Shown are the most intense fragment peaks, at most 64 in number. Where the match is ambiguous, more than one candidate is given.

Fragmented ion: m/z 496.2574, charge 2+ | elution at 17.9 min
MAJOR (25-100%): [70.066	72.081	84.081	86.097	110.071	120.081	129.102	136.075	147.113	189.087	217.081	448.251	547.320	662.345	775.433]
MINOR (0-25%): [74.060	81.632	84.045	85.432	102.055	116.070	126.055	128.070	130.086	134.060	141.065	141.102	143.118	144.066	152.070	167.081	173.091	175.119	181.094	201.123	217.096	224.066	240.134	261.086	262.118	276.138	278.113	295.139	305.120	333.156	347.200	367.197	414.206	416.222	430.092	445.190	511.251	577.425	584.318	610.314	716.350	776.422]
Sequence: SEIDVTATR, high, 99%
Mods: none
Formula: C40H70N12O17
Monoisotopic mass: 990.4982 Da
Explained intensity: 41%
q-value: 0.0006
Source protein: Large-conductance mechanosensitive channel (mscL, E6MIP5)
Taxon: Pseudoramibacter alactolyticus
Residues whose order the peaks leave open: S1-E2
Matched peaks:
72.08: imm V
74.06: imm T
84.05: imm E-H2O
86.10: imm L/I
102.06: imm E
175.12: y1
189.09: a2
217.08: b2
347.20: y3
445.19: b4
448.25: y4
547.32: y5
662.35: y6
716.35: b7
775.43: y7

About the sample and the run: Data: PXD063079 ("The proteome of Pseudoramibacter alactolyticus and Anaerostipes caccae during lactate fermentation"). Species listed for the study: Anaerostipes caccae and Pseudoramibacter alactolyticus. Experimental condition: material: cells; time: mid-exponential phase. The digesting enzyme was trypsin. Acquired on Q Exactive with HCD.